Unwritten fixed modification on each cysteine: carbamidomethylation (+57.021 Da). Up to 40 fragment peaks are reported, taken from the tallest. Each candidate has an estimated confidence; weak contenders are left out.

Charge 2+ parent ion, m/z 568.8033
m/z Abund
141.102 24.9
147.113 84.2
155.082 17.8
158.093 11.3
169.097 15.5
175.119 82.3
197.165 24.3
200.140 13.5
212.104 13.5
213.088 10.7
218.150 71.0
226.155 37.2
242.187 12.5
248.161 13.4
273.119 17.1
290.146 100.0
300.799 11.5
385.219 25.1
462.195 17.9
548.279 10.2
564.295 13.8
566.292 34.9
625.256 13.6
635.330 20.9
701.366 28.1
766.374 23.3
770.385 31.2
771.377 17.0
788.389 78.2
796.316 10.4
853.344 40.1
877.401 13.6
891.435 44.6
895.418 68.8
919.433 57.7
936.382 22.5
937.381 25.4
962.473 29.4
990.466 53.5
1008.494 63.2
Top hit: KLEMATNTTK
How sure: 99%
Modified residues: none; Chemical formula: C47H85N13O17S; Theoretical neutral mass: 1135.5907 Da; Mass error: +1.2 ppm; Matched intensity: 34%; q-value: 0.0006; From protein: Switching B-cell complex subunit SWAP70 (Swap70, D3ZRE7); Position in protein: 559-568; Measured neutral mass: 1135.592 Da
What each peak is:
147.113 y1
242.187 b2
248.161 y2
564.295 y5
635.330 y6
766.374 y7
770.385 b7-H2O
771.377 b7-NH3
788.389 b7
877.401 y8-H2O
895.418 y8
1008.494 y9
Another precursor seems to contribute: APKPDGPGGGPGGSHM[+15.9949]GGNYGDDR (4+), giving b2 169.097, y1 175.119, y2 290.146, y4 462.195, b6 566.292, y5 625.256, y7 796.316, y8 853.344

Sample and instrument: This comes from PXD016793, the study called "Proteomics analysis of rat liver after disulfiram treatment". Species sampled: Rattus norvegicus. The study asks how long-term dietary disulfiram changes the liver proteome in relation to its anti-obesity effects. Male Sprague-Dawley rats were fed standard diet alone or supplemented with a low or high dose of disulfiram for 12 weeks (8 per group). Livers were analysed by label-free proteomics. Experimental condition: strain: Sprague-Dawley; material: liver; treatment: disulfiram; dose: 100 mg/kg body weight; medium: standard diet; time: 12 weeks. The peptides come from proteins digested with trypsin. Note that the data were acquired on Q Exactive with HCD fragmentation.